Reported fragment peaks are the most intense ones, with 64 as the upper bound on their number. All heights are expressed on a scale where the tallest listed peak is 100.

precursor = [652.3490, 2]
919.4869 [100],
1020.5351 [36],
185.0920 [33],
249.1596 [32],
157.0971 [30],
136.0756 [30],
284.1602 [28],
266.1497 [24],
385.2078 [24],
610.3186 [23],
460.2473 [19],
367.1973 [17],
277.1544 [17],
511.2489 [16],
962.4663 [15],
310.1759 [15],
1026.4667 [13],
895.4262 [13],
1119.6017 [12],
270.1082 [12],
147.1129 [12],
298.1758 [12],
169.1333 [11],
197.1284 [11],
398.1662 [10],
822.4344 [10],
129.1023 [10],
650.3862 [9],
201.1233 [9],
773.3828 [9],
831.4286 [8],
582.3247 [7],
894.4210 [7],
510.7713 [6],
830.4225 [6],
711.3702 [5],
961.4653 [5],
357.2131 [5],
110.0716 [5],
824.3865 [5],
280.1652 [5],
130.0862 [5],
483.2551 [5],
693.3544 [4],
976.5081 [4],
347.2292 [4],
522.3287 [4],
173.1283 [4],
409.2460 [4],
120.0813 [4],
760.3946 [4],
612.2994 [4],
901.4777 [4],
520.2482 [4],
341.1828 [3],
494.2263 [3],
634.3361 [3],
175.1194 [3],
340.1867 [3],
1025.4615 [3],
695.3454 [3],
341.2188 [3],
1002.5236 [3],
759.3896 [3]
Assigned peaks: y1-18 = 129.10, y1-17 = 130.09, imm(Y) = 136.08, y1 = 147.11, a2 = 157.10, PV-28 internal = 169.13, VT-28 internal = 173.13, b2 = 185.09, PV internal = 197.13, VT internal = 201.12, b3-18 = 266.15, PGD internal = 270.11, PVT-18 internal = 280.17, b3 = 284.16, PVT internal = 298.18, y2 = 310.18, QLV internal = 341.22, a4 = 357.21, b4-18 = 367.20, b4 = 385.21, PGDQ internal = 398.17, y3 = 409.25, y8(2+) = 460.25, y9(2+) = 510.77, PGDQL internal = 511.25, y4 = 522.33, PGDQLV internal = 610.32, y5 = 650.39, y7 = 822.43, y8-18 = 901.48, y8 = 919.49, b10-18 = 976.51, y9-18 = 1002.52, y9 = 1020.54, y10 = 1119.60
First choice: SPVTPGDQLVYK 99%
PTMs: none
Chemical formula: C59H94N14O19
Calculated mass: 1302.6820 Da
Mass error: +1.1 ppm
Share of listed intensity explained: 74%
Backbone bonds with an ion: 9 of 11
Order not fixed by the main ion series: S1-P2, G6-D7

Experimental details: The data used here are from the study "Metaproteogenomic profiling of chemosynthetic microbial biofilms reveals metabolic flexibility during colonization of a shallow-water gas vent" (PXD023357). The sample: organism: microbial mat metagenome (Epsilon- and Gammaproteobacteria); material: filamentous microbial biofilm; setting: shallow-water marine gas vent, about 3 m depth; extract: total protein, Laemmli buffer and urea, in-gel trypsin digest; method: label-free nanoLC-MS/MS, C18, Q Exactive HF, data-dependent acquisition. Enzymatic digestion was performed using trypsin.